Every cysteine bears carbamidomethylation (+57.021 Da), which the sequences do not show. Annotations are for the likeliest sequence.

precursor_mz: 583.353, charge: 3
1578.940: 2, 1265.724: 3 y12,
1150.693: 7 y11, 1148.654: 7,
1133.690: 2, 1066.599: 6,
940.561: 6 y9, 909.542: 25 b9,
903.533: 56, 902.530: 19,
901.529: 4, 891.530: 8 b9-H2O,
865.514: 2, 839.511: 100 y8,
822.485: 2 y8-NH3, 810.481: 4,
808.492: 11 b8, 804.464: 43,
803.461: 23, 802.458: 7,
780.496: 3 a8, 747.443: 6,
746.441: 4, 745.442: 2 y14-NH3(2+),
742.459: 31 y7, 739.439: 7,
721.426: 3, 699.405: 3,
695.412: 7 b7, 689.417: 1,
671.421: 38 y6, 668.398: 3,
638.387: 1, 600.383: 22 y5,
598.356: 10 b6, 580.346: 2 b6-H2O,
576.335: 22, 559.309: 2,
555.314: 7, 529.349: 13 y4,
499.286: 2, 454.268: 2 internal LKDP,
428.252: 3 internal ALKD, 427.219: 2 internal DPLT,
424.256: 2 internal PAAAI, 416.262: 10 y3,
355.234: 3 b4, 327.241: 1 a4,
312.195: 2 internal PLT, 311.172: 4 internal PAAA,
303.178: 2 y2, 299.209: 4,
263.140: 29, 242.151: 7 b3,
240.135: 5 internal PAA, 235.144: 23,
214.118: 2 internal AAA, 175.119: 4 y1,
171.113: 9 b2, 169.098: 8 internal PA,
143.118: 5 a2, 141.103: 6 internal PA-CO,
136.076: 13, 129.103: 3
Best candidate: VAALKDPLTPAAAILQR
Confidence in the match: confident, 99%
Mods: none | Chemical formula: C79H138N22O22 | Monoisotopic mass: 1747.0356 Da | Cleavages seen: 15 of 16 | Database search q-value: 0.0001 | Species: Trichoplusia ni | Residues the ladder does not order: V1-A2

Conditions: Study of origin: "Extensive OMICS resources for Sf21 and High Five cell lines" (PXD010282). The study covers Spodoptera frugiperda and Trichoplusia ni. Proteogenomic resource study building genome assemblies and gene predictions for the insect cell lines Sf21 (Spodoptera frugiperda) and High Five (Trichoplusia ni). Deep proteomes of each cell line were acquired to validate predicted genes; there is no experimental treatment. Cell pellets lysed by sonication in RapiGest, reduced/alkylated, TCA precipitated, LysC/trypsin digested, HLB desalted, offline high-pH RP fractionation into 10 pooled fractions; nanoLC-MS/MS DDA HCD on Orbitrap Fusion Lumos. Recorded for this sample: strain: High Five; material: cells; extract: tryptic peptides, high pH reversed-phase prefractionated; method: MaxQuant Andromeda peak list, HCD FTMS. The proteins had been digested by trypsin. The software merged each recognised isotope cluster into one peak at charge 1.